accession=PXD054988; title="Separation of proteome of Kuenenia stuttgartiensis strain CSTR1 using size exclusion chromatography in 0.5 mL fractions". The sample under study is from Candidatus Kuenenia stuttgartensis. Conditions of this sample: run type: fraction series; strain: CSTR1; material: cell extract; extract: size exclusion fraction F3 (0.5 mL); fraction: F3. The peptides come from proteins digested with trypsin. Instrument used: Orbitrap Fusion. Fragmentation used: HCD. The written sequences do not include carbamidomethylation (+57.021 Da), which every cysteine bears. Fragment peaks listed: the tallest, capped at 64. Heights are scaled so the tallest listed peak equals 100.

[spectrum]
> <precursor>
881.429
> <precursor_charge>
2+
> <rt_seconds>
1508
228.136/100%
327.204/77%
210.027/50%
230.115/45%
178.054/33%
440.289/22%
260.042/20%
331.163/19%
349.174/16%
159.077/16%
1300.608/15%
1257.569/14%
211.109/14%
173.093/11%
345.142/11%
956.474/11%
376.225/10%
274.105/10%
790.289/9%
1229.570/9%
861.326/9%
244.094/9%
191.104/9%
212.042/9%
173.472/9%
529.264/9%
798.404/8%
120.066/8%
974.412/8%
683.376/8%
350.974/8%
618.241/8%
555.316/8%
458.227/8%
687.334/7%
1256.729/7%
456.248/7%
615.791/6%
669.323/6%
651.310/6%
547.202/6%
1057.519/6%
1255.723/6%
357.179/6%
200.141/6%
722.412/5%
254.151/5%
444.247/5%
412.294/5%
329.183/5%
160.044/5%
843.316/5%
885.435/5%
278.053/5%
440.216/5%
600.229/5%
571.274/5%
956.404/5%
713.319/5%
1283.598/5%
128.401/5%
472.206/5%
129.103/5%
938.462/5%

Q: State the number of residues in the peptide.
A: Its length is 18 residues.

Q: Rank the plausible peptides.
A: VQVIDQDSATGDALTGAT [very high]

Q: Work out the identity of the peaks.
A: 120.066 y_1 | 159.077 internal-SA | 173.093 y_2-H2O | 191.104 y_2 | 200.141 a_2 | 211.109 b_2-NH3 | 228.136 b_2 | 230.115 y_3-H2O | 244.094 internal-DQ | 274.105 internal-DSA | 327.204 b_3 | 331.163 y_4-H2O | 345.142 internal-ATGD | 349.174 y_4 | 357.179 internal-IDQ | 412.294 a_4 | 440.289 b_4 | 444.247 y_5-H2O | 456.248 internal-QVID | 472.206 internal-IDQD | 555.316 b_5 | 683.376 b_6 | 687.334 y_8-H2O | 798.404 b_7 | 885.435 b_8 | 938.462 b_9-H2O | 956.474 b_9 | 1057.519 b_10 | 1229.570 b_12 | 1300.608 b_13